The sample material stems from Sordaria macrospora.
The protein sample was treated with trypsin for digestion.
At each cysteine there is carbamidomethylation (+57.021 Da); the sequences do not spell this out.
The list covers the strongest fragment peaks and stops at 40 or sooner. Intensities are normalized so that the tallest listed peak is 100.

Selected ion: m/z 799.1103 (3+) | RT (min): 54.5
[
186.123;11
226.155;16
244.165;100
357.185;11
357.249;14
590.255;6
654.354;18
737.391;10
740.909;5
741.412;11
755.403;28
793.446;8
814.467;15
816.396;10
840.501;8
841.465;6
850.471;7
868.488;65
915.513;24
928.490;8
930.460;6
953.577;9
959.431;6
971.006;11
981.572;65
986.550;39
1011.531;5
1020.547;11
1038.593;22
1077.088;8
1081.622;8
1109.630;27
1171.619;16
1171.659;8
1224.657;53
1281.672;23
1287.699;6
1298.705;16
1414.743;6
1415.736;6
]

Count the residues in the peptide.
Number of residues: 24.

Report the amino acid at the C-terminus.
Lysine [K].

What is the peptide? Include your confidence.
{"[+42.0106]-ASRPTVTIIGADGKATGATEVLPK": "99%"}

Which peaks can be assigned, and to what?
244.165: y2, 981.572: b9, 868.488: b8, 1224.657: b12, 986.550: y10, 755.403: b7, 1109.630: b11, 915.513: y9, 1281.672: b13, 1038.593: b10, 654.354: b6, 226.155: y2-H2O, 814.467: y8, 357.249: y3, 186.123: internal GK, 357.185: b3, 737.391: b7-H2O, 953.577: a9, 1171.659: y12, 850.471: b8-H2O, 1415.736: y15 isotope, 1414.743: y15, 740.909: b15^2+, 1011.531: b21-NH3^2+

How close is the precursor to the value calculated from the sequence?
Against the calculated m/z of 799.1112, the error is -1.2 ppm.

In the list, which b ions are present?
b3, b6, b7, b8, b9, b10, b11, b12, b13 and b15.